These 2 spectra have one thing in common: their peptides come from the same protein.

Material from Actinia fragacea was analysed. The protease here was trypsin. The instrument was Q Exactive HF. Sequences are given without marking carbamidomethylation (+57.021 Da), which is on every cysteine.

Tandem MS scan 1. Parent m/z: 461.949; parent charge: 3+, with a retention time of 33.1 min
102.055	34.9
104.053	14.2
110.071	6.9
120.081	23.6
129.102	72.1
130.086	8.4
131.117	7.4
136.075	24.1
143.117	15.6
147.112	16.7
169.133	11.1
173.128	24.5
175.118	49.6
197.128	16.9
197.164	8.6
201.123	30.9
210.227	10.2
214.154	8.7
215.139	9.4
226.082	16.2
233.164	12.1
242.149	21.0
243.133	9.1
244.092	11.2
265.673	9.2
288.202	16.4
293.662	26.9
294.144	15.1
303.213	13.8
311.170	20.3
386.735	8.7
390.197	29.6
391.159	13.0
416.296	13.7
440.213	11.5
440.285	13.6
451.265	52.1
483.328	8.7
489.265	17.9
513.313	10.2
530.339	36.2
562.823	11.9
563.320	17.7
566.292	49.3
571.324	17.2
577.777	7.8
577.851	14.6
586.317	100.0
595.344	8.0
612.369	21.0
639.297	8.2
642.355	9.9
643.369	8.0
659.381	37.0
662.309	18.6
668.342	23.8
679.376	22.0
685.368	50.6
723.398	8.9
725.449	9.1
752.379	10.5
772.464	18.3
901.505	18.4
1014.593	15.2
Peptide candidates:
1. KLQLEIENLKR, probability 0.99
Fragment annotation:
| m/z | ion |
|---|---|
| 102.055 | imm. E |
| 175.118 | y_1 |
| 233.164 | b_4-18^2+ |
| 265.673 | y_4^2+ |
| 303.213 | y_2 |
| 386.735 | y_6^2+ |
| 416.296 | y_3 |
| 483.328 | b_4 |
| 513.313 | y_4-17 |
| 530.339 | y_4 |
| 562.823 | y_9-18^2+ |
| 563.320 | y_9-17^2+ |
| 595.344 | b_5-17 |
| 612.369 | b_5 |
| 642.355 | y_5-17 |
| 659.381 | y_5 |
| 725.449 | b_6 |
| 772.464 | y_6 |
| 901.505 | y_7 |
| 1014.593 | y_8 |

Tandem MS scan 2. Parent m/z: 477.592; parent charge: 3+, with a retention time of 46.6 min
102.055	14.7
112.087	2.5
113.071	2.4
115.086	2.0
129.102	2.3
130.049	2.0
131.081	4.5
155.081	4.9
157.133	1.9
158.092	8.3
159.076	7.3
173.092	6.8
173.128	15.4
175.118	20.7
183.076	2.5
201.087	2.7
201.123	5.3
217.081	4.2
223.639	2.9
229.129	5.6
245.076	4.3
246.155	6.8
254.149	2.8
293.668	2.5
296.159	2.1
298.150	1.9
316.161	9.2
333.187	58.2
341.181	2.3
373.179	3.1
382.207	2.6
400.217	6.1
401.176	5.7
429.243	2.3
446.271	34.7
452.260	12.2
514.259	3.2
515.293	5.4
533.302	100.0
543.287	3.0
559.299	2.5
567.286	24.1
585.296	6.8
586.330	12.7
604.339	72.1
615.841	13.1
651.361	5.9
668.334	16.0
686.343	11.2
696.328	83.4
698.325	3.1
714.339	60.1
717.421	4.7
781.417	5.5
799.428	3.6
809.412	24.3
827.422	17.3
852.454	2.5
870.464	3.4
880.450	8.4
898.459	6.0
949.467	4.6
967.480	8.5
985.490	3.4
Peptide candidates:
1. EALRDEIASLSAR, probability 0.99
Fragment annotation:
| m/z | ion |
|---|---|
| 102.055 | a_1 |
| 112.087 | imm. R-17 |
| 131.081 | internal-AS-28 |
| 158.092 | y_1-17 |
| 159.076 | internal-AS |
| 173.092 | a_2 |
| 173.128 | internal-SL-28 |
| 175.118 | y_1 |
| 183.076 | b_2-18 |
| 201.087 | b_2 |
| 201.123 | internal-SL |
| 217.081 | internal-DE-28 |
| 223.639 | y_4^2+ |
| 229.129 | y_2-17 |
| 245.076 | internal-DE |
| 246.155 | y_2 |
| 293.668 | y_6-18^2+ |
| 296.159 | b_3-18 |
| 316.161 | y_3-17 |
| 333.187 | y_3 |
| 401.176 | internal-RDE |
| 429.243 | y_4-17 |
| 446.271 | y_4 |
| 452.260 | b_4-18 |
| 514.259 | internal-LRDE |
| 515.293 | y_5-18 |
| 533.302 | y_5 |
| 559.299 | y_10^2+ |
| 567.286 | b_5-18 |
| 585.296 | b_5 |
| 586.330 | y_6-18 |
| 604.339 | y_6 |
| 615.841 | y_11^2+ |
| 651.361 | y_12^2+ |
| 686.343 | a_6 |
| 696.328 | b_6-18 |
| 714.339 | b_6 |
| 717.421 | y_7 |
| 799.428 | a_7 |
| 809.412 | b_7-18 |
| 827.422 | b_7 |
| 870.464 | a_8 |
| 880.450 | b_8-18 |
| 898.459 | b_8 |
| 967.480 | b_9-18 |
| 985.490 | b_9 |

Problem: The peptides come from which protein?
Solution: Major antigen-like (LOC116302485, A0A6P8ILG1, Actinia tenebrosa).